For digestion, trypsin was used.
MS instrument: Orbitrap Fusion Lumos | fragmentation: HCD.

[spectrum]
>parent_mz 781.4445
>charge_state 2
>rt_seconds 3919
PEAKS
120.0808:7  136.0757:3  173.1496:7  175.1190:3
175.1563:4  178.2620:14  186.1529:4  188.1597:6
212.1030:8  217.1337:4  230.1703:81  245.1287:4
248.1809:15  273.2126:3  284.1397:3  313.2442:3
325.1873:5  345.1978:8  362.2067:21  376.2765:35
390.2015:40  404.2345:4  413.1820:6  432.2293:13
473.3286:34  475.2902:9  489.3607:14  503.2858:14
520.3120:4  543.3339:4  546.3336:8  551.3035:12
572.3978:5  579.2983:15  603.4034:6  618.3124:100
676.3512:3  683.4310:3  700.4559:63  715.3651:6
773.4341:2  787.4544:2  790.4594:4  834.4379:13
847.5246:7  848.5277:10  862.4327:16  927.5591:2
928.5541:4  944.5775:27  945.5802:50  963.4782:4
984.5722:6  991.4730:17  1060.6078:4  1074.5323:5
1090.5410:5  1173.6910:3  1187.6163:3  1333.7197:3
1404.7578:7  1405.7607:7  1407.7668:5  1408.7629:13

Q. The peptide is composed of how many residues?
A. The peptide is 9 residues long.

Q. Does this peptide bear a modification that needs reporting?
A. Yes, list a TMT 6/10/11-plex tag on the N-terminus, carbamidomethylation on C1 and a TMT 6/10/11-plex tag on K9.

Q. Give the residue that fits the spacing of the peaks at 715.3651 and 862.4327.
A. Observed difference: 147.0676. Matching residue: phenylalanine (F). Residue mass: 147.0684.

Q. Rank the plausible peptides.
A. (+229.16)-C(+57.02)LDPFPNLK(+229.16) - 99%

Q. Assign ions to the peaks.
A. 120.08 (F immonium); 212.10 (int PN); 217.13 (int PF-CO); 230.17 (whole tag); 245.13 (int PF); 325.19 (int PNL); 362.21 (a1+); 376.28 (y1+); 390.20 (b1+); 475.29 (a2+); 489.36 (y2+); 503.29 (b2+); 603.40 (y3+); 618.31 (b3+); 683.43 (y4-NH3+); 700.46 (y4+); 715.37 (b4+); 834.44 (a5+); 847.52 (y5+); 862.43 (b5+); 927.56 (y6-NH3+); 944.58 (y6+)

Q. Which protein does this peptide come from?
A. Glutathione S-transferase Mu 4 (H671_1g2857, A0A061IJC4), residues 432 to 440 (other genes whose proteins hold it: 1).

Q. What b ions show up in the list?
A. b1, b2, b3, b4 and b5.

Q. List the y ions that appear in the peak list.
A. y1, y2, y3, y4, y5 and y6.